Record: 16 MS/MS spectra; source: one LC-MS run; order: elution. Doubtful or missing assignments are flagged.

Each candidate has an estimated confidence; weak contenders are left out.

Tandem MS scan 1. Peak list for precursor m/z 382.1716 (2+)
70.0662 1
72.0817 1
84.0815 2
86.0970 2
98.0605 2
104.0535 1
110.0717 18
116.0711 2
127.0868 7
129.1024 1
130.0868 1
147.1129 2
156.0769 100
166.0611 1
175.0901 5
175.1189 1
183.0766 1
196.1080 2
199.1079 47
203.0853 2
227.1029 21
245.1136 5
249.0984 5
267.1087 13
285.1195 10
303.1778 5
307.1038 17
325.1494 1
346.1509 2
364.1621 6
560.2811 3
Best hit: unknown

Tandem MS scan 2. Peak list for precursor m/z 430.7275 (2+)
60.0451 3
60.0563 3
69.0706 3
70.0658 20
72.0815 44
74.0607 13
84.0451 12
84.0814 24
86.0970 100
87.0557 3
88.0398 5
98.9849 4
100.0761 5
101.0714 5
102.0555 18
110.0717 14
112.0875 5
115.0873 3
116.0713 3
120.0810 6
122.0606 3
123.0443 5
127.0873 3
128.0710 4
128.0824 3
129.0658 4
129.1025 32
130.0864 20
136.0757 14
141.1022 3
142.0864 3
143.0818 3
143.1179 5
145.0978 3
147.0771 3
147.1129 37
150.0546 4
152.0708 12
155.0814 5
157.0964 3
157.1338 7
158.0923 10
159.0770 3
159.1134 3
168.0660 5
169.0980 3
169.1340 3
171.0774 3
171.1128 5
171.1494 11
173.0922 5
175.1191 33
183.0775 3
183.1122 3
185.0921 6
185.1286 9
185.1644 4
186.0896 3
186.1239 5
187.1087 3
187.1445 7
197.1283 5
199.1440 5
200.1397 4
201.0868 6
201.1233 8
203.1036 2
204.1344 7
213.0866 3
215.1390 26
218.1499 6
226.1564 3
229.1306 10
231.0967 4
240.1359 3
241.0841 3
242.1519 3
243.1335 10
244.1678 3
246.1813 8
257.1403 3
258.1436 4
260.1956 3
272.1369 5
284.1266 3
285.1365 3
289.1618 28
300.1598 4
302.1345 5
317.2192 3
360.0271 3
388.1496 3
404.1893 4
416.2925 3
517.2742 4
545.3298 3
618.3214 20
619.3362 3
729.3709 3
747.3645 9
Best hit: IETLDNR 0.95
Labelled peaks:
imm. T	74.06
imm. E-H2O	84.05
imm. L/I	86.10
imm. N	87.06
imm. D	88.04
imm. E	102.06
imm. R-NH3	112.09
y1-NH3	158.09
y1	175.12
a2	215.14
b2	243.13
y2-NH3	272.14
y2	289.16
y3	404.19
y4	517.27
y5	618.32
y6	747.36

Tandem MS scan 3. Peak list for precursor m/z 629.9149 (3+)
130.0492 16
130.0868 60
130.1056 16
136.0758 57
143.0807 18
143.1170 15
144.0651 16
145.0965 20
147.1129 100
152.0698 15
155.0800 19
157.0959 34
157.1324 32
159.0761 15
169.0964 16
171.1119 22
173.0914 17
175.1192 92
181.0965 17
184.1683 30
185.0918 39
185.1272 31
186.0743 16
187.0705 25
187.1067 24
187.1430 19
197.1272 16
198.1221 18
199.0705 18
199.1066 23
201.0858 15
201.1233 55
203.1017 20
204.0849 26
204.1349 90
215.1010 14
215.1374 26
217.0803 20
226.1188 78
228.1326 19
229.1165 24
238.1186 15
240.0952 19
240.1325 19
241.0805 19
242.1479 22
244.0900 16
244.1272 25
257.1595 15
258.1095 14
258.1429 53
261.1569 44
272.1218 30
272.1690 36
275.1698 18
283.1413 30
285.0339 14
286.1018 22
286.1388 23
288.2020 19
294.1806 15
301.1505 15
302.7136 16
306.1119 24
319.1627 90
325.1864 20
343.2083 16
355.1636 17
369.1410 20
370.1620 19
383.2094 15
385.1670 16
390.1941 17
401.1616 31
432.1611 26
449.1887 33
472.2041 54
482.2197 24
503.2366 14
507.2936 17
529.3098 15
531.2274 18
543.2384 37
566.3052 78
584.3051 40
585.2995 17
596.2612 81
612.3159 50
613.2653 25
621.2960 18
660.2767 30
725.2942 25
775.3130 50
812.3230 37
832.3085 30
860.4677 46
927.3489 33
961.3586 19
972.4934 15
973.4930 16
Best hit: C[+57.0215]RDVEDGEDSEFNC[+57.0215]R 0.99
Labelled peaks:
b2²⁺	159.08
y1	175.12
b3	432.16
y3	449.19
a4	503.24
b4	531.23
y4	596.26
b5	660.28
y5	725.29
b6	775.31
y6	812.32
b7	832.31
y7	927.35
b8	961.36

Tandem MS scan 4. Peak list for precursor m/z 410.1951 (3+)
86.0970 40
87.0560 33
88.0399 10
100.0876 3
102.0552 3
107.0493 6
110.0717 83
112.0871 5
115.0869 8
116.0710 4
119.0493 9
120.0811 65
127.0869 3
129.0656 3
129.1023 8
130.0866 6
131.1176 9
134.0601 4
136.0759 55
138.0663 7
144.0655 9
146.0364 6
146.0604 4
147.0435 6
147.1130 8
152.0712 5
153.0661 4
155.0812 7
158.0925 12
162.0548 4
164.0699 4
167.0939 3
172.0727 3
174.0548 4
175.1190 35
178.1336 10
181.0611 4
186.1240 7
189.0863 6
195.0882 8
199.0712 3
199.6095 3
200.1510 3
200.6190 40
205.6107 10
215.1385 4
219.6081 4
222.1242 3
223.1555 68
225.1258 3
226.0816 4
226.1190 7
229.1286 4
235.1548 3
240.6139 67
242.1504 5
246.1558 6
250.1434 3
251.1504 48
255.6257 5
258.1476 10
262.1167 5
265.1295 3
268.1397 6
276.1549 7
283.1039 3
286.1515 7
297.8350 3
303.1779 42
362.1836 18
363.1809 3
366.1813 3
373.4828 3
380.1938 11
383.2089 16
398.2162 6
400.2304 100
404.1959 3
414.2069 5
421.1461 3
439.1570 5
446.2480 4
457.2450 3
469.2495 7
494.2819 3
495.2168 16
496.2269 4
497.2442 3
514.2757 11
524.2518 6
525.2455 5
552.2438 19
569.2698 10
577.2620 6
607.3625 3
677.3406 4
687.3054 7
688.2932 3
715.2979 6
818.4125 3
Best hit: no peptide assigned

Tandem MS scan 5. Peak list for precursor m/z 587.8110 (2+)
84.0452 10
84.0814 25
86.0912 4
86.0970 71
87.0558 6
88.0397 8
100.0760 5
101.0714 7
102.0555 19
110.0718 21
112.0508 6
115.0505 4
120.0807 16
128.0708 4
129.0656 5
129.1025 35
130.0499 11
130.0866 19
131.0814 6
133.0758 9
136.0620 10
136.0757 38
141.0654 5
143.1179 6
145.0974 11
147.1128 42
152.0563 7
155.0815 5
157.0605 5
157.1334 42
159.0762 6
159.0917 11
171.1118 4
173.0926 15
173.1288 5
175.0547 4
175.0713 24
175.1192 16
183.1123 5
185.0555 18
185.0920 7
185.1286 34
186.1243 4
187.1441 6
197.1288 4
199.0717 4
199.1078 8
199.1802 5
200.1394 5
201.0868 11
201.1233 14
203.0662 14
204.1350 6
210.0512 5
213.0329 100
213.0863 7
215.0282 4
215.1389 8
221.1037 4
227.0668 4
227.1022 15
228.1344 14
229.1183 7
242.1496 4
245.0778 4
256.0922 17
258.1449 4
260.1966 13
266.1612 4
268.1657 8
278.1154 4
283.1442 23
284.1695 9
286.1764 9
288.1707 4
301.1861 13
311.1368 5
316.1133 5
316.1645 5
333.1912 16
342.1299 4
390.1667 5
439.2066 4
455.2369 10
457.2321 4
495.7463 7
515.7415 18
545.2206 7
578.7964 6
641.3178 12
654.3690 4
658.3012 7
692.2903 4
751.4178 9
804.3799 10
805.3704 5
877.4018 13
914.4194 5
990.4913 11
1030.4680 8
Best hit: AIIGKDEDWK 0.60
Labelled peaks:
imm. E-H2O	84.05
imm. K-NH3	84.08
imm. L/I	86.10
imm. D	88.04
imm. E	102.06
y1-H2O	129.10
y1-NH3	130.09
y1	147.11
a2	157.13
imm. W	159.09
b2	185.13
y2-NH3	316.16
y2	333.19
y7²⁺	439.21
y8²⁺	495.75
p-H2O²⁺	578.80
y5	692.29
y7	877.40
y8	990.49

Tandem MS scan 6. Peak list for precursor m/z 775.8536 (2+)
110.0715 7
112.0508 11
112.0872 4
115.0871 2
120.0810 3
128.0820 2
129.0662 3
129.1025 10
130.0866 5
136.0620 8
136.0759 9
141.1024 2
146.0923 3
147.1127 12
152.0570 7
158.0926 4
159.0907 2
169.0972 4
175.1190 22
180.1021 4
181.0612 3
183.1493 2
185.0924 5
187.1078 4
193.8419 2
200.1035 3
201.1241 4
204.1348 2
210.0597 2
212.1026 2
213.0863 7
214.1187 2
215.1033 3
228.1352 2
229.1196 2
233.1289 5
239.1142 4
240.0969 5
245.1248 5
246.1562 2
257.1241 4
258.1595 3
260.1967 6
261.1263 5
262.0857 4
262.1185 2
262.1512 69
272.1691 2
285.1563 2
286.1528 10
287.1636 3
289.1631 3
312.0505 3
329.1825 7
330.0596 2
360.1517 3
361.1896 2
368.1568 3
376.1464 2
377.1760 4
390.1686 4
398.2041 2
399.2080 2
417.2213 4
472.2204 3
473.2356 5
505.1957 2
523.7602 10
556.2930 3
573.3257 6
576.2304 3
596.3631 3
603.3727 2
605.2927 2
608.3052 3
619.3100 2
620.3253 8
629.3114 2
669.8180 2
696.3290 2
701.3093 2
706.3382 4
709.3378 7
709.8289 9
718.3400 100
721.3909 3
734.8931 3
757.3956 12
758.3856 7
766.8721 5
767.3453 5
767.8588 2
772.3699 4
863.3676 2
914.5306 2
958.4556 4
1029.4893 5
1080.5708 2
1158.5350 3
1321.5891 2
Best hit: DPYEAWTDRQNR 0.99
Labelled peaks:
imm. R-NH3	112.09
imm. Y	136.08
y1-NH3	158.09
imm. W	159.09
y1	175.12
a2	185.09
b2	213.09
y2	289.16
b3	376.15
int(PYE)	390.17
y3-H2O	399.21
y3	417.22
b4	505.20
y8²⁺	523.76
y4-NH3	556.29
y4	573.33
b5	576.23
y10²⁺	669.82
y11-H2O²⁺	709.34
y11-NH3²⁺	709.83
y11²⁺	718.34
p-NH3²⁺	767.35
y6-NH3	772.37
b7	863.37
y7-NH3	958.46
y8-NH3	1029.49
y9-NH3	1158.54
y10-NH3	1321.59

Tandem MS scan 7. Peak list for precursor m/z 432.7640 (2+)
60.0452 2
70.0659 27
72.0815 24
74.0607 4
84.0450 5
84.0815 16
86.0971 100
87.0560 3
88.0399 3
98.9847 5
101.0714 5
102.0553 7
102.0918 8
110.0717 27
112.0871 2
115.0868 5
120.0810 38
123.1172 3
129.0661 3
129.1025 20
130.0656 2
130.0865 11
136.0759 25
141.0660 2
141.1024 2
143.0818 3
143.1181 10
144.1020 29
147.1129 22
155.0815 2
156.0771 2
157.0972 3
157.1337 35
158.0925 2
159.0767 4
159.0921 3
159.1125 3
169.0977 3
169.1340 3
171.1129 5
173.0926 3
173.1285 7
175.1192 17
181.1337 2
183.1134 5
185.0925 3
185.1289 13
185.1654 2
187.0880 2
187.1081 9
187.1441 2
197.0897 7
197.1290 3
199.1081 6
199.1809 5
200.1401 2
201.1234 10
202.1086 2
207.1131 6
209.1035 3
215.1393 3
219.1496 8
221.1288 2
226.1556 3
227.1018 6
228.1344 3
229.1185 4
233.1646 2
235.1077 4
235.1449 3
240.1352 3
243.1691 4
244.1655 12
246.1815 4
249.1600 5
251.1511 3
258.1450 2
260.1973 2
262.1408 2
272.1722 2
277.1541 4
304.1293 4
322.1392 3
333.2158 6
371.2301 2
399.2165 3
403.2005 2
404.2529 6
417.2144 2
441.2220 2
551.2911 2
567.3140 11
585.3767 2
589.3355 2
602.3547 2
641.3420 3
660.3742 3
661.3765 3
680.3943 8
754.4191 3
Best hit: ALIYASVK 0.90
Labelled peaks:
imm. S	60.05
imm. V	72.08
imm. K-NH3	84.08
imm. L/I	86.10
y1-H2O	129.10
y1-NH3	130.09
imm. Y	136.08
y1	147.11
a2	157.13
b2	185.13
int(ASV-H2O)	240.14
y2	246.18
int(ASV)	258.15
int(YAS-H2O)	304.13
int(YAS)	322.14
y3	333.22
y4	404.25
y5	567.31
y6	680.39

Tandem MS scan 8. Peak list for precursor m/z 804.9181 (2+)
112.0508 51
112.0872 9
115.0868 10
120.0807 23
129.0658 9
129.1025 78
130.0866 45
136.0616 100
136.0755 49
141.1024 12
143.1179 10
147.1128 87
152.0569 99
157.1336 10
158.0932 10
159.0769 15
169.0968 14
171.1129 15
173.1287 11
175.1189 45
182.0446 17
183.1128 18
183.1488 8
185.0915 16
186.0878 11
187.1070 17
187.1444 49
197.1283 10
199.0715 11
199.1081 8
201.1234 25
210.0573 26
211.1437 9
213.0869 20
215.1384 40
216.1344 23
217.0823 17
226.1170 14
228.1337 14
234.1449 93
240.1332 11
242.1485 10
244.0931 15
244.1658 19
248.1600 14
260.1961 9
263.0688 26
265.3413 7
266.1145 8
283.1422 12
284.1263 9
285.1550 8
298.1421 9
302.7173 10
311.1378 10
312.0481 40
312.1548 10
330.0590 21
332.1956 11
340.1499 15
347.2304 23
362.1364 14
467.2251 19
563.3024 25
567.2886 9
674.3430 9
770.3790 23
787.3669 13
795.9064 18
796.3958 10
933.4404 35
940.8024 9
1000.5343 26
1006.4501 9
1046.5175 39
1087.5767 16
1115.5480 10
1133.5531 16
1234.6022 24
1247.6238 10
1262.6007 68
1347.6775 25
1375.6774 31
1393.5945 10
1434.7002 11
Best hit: IQRENEYLSELSK 0.95
Labelled peaks:
imm. R-NH3	112.09
y1-H2O	129.10
y1-NH3	130.09
imm. Y	136.08
y1	147.11
y2-H2O	216.13
y2	234.14
b2	242.15
y3	347.23
b7²⁺	467.23
y5	563.30
b9²⁺	567.29
b6	770.38
p-H2O²⁺	795.91
p-NH3²⁺	796.40
b7	933.44
b8	1046.52
b9-H2O	1115.55
b9	1133.55
a10	1234.60
b10	1262.60
b11	1375.68

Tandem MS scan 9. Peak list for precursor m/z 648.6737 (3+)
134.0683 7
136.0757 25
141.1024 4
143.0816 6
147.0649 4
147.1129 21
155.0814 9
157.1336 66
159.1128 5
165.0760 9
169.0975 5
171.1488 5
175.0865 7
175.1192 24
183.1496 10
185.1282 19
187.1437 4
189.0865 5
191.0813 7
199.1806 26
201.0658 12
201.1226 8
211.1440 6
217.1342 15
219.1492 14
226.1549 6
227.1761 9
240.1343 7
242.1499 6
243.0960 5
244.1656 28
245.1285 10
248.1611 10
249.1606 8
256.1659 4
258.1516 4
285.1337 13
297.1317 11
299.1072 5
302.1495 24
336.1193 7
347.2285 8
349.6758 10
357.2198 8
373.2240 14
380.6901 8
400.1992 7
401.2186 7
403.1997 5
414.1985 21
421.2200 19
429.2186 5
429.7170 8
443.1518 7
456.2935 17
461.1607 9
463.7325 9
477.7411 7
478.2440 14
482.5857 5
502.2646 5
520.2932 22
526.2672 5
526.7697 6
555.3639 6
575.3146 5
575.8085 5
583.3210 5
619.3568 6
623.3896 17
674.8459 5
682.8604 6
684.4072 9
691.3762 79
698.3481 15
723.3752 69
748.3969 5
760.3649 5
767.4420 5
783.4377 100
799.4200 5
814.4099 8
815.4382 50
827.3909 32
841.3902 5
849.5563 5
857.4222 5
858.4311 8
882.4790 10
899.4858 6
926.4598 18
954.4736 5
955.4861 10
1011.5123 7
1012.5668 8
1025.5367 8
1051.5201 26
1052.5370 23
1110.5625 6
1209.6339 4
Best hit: unidentified

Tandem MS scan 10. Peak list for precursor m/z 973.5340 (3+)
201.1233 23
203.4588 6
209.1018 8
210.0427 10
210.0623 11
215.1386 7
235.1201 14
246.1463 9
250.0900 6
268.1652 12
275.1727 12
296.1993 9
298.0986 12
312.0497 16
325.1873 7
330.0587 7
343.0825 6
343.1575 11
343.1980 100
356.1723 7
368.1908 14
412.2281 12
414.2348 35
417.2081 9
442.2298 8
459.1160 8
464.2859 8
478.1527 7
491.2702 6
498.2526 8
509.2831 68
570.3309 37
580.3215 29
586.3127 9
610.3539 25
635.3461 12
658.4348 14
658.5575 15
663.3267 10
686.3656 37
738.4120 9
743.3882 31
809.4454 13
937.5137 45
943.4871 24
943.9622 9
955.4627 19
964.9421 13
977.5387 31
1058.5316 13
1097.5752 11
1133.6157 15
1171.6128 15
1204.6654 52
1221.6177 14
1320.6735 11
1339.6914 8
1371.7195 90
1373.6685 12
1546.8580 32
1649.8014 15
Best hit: unassigned

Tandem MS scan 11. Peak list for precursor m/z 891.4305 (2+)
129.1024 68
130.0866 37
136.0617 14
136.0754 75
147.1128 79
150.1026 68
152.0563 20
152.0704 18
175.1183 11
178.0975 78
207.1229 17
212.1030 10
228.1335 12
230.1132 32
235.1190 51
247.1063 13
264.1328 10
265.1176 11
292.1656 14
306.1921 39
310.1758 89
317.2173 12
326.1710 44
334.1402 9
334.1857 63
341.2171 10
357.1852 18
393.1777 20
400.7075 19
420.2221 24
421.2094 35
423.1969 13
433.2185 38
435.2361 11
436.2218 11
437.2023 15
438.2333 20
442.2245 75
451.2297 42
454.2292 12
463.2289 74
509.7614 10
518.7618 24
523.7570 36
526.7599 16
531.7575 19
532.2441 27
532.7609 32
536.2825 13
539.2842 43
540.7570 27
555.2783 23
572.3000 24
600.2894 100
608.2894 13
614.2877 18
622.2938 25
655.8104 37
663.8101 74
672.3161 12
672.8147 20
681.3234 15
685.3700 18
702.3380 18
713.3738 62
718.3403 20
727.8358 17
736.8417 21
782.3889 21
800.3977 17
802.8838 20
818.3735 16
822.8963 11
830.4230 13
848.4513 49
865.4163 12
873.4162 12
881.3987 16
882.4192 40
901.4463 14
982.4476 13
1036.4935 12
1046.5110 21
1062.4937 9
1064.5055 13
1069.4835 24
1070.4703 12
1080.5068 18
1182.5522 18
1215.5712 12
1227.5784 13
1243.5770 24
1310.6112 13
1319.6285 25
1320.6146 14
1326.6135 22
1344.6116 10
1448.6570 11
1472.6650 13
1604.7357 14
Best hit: no confident match

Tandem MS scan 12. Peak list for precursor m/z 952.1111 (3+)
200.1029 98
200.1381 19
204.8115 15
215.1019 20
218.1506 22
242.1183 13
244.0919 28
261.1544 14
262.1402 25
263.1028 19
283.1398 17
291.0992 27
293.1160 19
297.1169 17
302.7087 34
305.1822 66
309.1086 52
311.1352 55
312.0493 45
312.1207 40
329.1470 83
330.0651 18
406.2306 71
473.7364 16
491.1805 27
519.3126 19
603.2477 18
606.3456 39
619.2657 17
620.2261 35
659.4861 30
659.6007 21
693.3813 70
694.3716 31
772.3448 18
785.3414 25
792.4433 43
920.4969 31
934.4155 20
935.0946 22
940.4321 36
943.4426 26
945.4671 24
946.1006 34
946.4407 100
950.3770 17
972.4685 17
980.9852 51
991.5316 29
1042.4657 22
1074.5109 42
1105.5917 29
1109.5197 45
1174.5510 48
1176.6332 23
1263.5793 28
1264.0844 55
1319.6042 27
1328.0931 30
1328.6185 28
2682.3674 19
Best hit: not identified

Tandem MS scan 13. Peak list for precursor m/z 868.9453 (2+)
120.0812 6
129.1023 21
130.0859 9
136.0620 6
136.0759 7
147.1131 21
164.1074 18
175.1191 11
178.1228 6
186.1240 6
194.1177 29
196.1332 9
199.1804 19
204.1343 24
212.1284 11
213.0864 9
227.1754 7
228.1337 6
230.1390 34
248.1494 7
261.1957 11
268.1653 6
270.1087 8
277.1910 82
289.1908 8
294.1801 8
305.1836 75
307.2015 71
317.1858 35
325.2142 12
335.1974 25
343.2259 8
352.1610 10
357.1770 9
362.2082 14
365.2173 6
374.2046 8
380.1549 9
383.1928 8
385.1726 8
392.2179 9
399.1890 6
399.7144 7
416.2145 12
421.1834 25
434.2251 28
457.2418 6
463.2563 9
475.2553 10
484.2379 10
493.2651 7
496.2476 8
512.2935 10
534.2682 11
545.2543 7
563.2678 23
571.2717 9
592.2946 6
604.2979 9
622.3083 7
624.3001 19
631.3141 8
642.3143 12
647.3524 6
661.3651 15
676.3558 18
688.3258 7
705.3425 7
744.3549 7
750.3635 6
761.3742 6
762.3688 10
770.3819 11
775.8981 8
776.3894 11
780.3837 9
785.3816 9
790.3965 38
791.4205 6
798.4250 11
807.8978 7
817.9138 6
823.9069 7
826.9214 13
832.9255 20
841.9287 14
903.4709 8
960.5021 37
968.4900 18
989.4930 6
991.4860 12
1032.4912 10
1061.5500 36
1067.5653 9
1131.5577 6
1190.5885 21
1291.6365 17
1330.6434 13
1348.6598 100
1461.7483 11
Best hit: unknown

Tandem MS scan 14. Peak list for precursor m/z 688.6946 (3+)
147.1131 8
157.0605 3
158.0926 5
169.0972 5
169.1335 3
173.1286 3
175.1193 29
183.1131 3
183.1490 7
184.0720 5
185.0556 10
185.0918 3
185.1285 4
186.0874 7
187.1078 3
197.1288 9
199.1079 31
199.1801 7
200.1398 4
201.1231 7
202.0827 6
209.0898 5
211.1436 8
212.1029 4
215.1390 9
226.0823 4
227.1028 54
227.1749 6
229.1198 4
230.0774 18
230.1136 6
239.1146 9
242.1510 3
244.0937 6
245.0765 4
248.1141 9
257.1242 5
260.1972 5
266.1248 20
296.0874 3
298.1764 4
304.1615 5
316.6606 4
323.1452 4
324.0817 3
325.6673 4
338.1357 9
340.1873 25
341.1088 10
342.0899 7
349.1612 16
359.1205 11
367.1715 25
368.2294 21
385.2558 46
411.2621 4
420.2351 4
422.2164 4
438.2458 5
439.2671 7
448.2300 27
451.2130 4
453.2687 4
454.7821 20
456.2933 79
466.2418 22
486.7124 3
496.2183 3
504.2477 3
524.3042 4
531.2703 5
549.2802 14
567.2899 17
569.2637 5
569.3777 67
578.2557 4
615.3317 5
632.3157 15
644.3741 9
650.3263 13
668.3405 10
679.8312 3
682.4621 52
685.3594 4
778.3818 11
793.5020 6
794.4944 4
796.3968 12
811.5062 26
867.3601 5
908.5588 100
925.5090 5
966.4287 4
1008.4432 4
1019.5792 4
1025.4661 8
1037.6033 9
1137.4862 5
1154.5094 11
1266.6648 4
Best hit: unknown

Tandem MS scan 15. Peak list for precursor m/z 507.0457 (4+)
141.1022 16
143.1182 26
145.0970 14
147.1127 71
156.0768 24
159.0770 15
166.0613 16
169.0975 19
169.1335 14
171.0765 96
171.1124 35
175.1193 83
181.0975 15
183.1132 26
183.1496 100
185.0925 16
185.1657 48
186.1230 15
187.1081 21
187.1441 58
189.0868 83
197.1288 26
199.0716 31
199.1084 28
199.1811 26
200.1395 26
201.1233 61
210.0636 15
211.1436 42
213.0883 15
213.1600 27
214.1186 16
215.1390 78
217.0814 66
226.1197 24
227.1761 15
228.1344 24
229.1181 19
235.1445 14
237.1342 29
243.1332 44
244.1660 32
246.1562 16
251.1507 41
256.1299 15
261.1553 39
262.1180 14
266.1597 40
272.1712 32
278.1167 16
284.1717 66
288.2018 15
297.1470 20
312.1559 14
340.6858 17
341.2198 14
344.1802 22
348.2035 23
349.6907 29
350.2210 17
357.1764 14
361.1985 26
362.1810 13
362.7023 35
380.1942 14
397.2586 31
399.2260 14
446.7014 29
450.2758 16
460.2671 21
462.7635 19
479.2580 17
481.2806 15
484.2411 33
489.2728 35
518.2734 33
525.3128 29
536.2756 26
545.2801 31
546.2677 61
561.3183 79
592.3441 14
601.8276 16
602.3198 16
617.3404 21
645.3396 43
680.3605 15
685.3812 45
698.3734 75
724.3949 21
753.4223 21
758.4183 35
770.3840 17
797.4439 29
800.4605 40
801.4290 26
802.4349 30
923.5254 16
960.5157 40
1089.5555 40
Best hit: ESPLHVLKPTGLDIQIHK 0.90
Labelled peaks:
y1	147.11
a2	189.09
b2-H2O	199.07
b2	217.08
int(PTG)	256.13
y2-H2O	266.16
y2	284.17
int(PLH)	348.20
int(LHV)	350.22
int(DIQ)	357.18
y3	397.26
int(GLDI)	399.23
int(PTGLD)	484.24
y4	525.31
b5-H2O	546.27
y10²⁺	561.32
b6-H2O	645.34
b13-H2O²⁺	685.38
y6	753.42
b7-H2O	758.42
y8	923.53

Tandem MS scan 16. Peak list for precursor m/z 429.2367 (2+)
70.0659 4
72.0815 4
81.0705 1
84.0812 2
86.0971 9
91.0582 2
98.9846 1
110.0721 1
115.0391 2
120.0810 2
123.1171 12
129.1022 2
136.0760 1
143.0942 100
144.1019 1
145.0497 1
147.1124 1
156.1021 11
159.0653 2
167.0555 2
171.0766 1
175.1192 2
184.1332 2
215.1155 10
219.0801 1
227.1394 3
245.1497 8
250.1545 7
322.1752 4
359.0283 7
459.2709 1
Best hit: unknown

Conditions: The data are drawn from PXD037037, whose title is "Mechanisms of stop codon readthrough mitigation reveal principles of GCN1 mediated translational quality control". Organisms in this study: Caenorhabditis elegans and Homo sapiens. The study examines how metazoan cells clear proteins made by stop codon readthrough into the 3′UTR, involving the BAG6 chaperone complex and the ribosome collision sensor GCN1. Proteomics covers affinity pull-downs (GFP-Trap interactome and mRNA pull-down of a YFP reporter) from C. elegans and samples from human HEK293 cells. The proteins were cleaved with trypsin. Acquired on Q Exactive HF with HCD.